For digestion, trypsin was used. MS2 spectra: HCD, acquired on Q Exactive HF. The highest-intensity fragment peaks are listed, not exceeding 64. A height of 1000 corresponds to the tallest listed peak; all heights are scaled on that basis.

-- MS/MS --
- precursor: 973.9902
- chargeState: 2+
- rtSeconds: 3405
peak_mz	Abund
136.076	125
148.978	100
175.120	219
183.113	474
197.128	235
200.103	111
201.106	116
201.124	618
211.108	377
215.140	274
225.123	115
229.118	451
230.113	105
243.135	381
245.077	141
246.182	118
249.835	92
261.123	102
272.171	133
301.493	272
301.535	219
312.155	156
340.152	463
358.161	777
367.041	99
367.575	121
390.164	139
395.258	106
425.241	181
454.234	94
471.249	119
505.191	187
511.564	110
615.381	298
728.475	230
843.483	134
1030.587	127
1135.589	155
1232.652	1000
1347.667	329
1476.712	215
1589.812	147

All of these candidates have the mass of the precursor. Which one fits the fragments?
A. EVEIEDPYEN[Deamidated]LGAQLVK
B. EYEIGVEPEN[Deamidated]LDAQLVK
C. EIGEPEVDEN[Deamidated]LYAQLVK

EVEIEDPYEN[Deamidated]LGAQLVK, choice A. Matched b and y ions by option: 12 for A, 1 for B and 2 for C.

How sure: very strong, 99%
Marked peaks:
Imm-Y 136.076
int(AQ) 200.103
a2 201.124
b2-H2O 211.108
int(EI-CO) 215.140
int(EI-H2O) 225.123
b2 229.118
int(EI) 243.135
int(ED) 245.077
y2 246.182
int(PY) 261.123
b3-H2O 340.152
b3 358.161
int(PYE) 390.164
b4 471.249
int(EDPY) 505.191
y6 615.381
y7 728.475
y8 843.483
y10 1135.589
y11 1232.652
y12 1347.667
y13 1476.712
y14 1589.812